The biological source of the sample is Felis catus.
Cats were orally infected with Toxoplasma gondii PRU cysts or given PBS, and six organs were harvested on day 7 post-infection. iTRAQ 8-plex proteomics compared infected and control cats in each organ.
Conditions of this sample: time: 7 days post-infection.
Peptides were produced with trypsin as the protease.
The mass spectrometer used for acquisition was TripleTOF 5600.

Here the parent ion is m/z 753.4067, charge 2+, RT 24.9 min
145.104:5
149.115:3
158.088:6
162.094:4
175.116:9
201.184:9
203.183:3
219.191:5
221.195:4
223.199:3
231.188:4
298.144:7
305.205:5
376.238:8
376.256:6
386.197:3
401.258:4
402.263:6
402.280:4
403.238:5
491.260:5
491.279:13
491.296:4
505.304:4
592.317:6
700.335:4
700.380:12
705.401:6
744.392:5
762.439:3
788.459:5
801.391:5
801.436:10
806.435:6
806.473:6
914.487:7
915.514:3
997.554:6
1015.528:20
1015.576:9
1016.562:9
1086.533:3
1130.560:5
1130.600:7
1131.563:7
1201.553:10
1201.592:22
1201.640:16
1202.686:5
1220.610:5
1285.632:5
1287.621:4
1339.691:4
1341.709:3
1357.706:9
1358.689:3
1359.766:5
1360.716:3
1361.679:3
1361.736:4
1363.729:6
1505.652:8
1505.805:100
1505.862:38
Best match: (+304.21)-ADTLTPAEVER
P(correct): 0.99
Chemical formula: C57[13C]7H108N17[15N]O23 | Calculated mass: 1504.8040 Da | Error: -3.4 ppm | Bonds covered: 6 of 10 | Residues whose order the peaks leave open: P6-E10
Fragment matches: {"y1+": 175.116, "y7+": 801.391, "y8+": 914.487, "y9+": 1015.528, "y10+": 1130.560, "b1+": 376.256, "b2+": 491.279, "b3+": 592.317, "b4+": 705.401, "b5+": 806.435, "y1-NH3+": 158.088, "y3-NH3+": 386.197, "p-H2O++": 744.392, "p+": 1505.805}